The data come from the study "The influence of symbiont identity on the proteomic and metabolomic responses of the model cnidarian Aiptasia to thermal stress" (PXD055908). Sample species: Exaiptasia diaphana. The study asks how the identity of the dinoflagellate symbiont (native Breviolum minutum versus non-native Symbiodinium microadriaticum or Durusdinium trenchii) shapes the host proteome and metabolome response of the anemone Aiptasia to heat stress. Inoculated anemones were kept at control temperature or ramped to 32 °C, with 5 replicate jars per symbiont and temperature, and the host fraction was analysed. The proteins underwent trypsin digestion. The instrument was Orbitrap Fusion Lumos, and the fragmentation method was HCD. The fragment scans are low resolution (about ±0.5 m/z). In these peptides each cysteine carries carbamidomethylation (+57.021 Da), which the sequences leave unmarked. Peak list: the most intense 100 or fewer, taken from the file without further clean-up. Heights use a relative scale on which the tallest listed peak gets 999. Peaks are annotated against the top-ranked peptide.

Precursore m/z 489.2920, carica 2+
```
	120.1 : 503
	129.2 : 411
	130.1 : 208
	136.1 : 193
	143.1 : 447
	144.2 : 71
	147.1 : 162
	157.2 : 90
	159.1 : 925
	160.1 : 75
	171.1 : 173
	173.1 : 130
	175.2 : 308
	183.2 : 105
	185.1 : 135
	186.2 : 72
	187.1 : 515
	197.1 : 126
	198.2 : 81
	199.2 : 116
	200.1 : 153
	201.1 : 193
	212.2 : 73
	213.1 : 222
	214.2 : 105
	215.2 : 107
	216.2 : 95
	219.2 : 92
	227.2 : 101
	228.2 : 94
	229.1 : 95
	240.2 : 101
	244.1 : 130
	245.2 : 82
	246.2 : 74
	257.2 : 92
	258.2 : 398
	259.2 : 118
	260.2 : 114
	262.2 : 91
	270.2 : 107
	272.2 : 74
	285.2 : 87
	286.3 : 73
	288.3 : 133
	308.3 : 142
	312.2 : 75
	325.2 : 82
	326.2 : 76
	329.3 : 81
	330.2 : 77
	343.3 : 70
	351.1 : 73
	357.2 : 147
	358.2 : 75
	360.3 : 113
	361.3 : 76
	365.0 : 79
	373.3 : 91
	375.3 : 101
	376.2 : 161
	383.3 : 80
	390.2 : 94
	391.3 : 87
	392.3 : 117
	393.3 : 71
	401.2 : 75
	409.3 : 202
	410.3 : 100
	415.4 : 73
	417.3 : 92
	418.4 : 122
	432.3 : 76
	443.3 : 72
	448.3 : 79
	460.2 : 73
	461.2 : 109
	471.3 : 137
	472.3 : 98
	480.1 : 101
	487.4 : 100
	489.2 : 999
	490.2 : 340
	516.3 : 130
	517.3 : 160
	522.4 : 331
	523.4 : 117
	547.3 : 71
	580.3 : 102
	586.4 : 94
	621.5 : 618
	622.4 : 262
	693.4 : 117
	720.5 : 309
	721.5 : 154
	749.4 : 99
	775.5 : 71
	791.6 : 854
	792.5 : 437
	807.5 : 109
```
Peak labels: 120.1 (immonium F), 157.2 (y1-18), 159.1 (a2), 175.2 (y1), 187.1 (b2), 240.2 (b3-18), 258.2 (b3), 262.2 (y2), 357.2 (b4), 392.3 (y3-17), 409.3 (y3), 522.4 (y4), 523.4 (y4 M+1), 621.5 (y5), 622.4 (y5 M+1), 720.5 (y6), 721.5 (y6 M+1), 775.5 (a8), 791.6 (y7), 792.5 (y7 M+1)
Peptide: SVAVVLFSR
Estimated probability: 0.99
Also possible: none
Chemical formula: C45H76N12O12 | Calculated mass: 976.5706 Da | Precursor mass error: -1.1 ppm | Share of listed intensity explained: 39% | Cleavages seen: 7 of 8 | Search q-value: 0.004 | Neutral mass: 976.569 Da | Order taken from the database: S1-V2